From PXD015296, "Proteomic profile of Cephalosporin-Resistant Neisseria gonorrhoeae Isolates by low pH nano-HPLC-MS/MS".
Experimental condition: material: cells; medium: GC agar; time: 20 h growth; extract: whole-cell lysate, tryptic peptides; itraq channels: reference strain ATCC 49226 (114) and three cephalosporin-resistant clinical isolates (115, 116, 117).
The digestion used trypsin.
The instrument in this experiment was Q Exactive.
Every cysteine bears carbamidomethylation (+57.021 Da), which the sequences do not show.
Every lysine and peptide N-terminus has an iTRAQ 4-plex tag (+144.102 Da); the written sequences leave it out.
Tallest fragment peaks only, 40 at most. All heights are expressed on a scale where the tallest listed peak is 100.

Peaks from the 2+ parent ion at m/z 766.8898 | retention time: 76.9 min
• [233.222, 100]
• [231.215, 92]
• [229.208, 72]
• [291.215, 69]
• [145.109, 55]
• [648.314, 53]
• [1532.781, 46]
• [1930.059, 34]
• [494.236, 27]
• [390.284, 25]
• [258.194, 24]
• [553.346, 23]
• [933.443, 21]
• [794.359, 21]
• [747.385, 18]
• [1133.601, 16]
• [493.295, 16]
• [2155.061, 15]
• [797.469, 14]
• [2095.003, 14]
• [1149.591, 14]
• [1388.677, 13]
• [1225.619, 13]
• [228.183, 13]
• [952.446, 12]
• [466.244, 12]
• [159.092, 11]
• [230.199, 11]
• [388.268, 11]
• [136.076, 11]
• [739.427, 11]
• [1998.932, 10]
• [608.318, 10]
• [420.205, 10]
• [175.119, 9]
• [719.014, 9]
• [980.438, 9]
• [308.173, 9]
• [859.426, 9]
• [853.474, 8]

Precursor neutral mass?
1531.765 Da; that is (m/z − 1.00728) times 2.

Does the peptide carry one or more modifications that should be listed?
Modifications to report: none.

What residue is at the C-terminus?
That is lysine (K).

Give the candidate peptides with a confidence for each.
YGEWNWYVK 99%

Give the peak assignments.
291.22 (y1), 145.11 (intact tag), 1532.78 (p), 494.24 (b3), 390.28 (y2), 553.35 (y3), 794.36 (b5), 1225.62 (y8), 952.45 (a6), 466.24 (a3), 159.09 (imm. W), 136.08 (imm. Y), 739.43 (y4), 980.44 (b6), 308.17 (b1), 853.47 (y5)
Probably co-isolated: LIPLEANKPLSLDDAMK [z=3] - 493.30 (y3), 608.32 (y4), 1133.60 (y9), 1930.06 (y15)